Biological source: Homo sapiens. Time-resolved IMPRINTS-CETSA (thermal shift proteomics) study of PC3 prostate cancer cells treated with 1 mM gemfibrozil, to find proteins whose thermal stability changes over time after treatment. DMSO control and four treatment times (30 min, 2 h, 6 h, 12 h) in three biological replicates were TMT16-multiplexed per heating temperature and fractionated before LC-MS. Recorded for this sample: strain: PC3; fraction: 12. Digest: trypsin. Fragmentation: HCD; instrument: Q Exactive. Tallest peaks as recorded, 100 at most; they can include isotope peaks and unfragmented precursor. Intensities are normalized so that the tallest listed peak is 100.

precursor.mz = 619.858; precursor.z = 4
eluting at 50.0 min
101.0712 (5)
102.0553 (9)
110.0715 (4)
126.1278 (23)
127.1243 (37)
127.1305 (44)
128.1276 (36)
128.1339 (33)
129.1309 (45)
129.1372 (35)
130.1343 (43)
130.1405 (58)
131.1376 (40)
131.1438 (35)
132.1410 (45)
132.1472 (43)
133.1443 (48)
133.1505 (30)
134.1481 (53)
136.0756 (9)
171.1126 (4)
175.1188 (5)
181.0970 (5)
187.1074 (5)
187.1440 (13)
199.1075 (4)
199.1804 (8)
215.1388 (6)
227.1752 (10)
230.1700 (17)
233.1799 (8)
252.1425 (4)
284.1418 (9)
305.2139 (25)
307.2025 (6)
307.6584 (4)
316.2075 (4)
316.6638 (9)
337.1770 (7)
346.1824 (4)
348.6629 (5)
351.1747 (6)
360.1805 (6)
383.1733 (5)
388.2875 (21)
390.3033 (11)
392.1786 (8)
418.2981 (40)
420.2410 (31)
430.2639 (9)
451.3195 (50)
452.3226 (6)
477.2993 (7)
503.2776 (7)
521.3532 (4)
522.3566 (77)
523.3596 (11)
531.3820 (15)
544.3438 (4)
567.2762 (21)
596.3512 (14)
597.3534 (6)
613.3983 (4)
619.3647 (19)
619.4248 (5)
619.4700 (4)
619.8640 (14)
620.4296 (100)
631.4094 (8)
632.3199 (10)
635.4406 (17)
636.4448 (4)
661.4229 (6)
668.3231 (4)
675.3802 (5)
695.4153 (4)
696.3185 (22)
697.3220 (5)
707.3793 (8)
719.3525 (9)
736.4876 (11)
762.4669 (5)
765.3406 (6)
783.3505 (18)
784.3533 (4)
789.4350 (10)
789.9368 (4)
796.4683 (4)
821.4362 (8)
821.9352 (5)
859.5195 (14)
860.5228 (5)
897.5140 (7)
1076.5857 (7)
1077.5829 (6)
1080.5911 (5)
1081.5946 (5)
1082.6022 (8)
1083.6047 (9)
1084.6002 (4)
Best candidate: (+304.21)-DM(+15.99)ESPTK(+304.21)LDVTLAK(+304.21) (prob. 99%)
Calculated mass: 2475.4076 Da | Cleavages seen: 10 of 13 | Protein match: Microtubule-associated protein 4 (MAP4, P27816) | Residues: 277-290 | Organism: Homo sapiens
Peak assignments: {"102.0553": "immonium E", "126.1278": "tag reporter", "127.1243": "tag reporter", "127.1305": "tag reporter", "128.1276": "tag reporter", "128.1339": "tag reporter", "129.1309": "tag reporter", "129.1372": "tag reporter", "130.1343": "tag reporter", "130.1405": "tag reporter", "131.1376": "tag reporter", "131.1438": "tag reporter", "132.1410": "tag reporter", "132.1472": "tag reporter", "133.1443": "tag reporter", "133.1505": "tag reporter", "134.1481": "tag reporter", "305.2139": "tag ion", "420.2410": "b1", "451.3195": "y1", "452.3226": "y1 M+1", "503.2776": "b2-CH4SO", "522.3566": "y2", "523.3596": "y2 M+1", "567.2762": "b2", "613.3983": "int PTK(+304.21)-H2O", "631.4094": "int PTK(+304.21)", "632.3199": "b3-CH4SO", "635.4406": "y3", "636.4448": "y3 M+1", "661.4229": "int K(+304.21)LD", "668.3231": "a3", "696.3185": "b3", "697.3220": "b3 M+1", "707.3793": "b7++", "719.3525": "b4-CH4SO", "736.4876": "y4", "762.4669": "int TK(+304.21)LD", "765.3406": "b4-H2O", "783.3505": "b4", "784.3533": "b4 M+1", "821.4362": "b9++", "821.9352": "b9++ M+1", "859.5195": "int PTK(+304.21)LD", "860.5228": "int PTK(+304.21)LD M+1"}